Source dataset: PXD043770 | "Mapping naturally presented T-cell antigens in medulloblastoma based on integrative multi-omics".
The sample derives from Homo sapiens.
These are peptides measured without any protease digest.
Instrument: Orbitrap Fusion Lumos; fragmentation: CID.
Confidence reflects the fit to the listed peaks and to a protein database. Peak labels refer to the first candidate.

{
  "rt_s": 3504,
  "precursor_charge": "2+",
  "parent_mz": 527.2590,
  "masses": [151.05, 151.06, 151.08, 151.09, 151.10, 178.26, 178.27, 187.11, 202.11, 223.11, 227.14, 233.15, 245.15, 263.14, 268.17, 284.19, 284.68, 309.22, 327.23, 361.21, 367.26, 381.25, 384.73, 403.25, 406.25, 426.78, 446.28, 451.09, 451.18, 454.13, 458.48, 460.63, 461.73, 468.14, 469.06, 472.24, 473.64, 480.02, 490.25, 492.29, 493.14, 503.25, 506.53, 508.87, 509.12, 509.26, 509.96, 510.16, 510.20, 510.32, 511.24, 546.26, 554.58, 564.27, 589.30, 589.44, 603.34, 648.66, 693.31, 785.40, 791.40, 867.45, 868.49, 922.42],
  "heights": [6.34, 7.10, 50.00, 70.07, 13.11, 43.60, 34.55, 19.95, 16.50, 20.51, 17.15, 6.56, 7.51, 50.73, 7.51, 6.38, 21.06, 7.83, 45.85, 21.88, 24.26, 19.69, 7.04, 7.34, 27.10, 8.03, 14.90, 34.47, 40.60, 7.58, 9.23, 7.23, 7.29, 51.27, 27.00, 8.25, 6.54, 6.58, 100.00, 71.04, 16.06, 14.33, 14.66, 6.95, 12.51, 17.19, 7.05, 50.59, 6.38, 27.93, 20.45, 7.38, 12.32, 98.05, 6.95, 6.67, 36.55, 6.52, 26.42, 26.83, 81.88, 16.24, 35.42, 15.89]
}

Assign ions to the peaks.
233.15 = y2 +TI | 361.21 = y3 +Q | 490.25 = y4 +E | 603.34 = y5 +I | 451.18 = b4 | 564.27 = b5 +I | 693.31 = b6 +E | 922.42 = b8 +QT | 472.24 = y4-H2O | 785.40 = y7-H2O | 546.26 = b5-H2O | 223.11 = a2

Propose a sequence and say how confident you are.
1) SYAEIEQTI - 99%

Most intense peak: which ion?
The ion at m/z 490.25 is y4, corresponding to the last 4 residues (EQTI), charge 1+.

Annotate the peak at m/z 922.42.
What appears at m/z 922.42 is b8, namely the first 8 residues (SYAEIEQT), charge 1+.

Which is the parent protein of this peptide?
Ankyrin-2 (ANK2, Q01484), residues 3663 to 3671.

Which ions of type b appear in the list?
b4, b5, b6 and b8.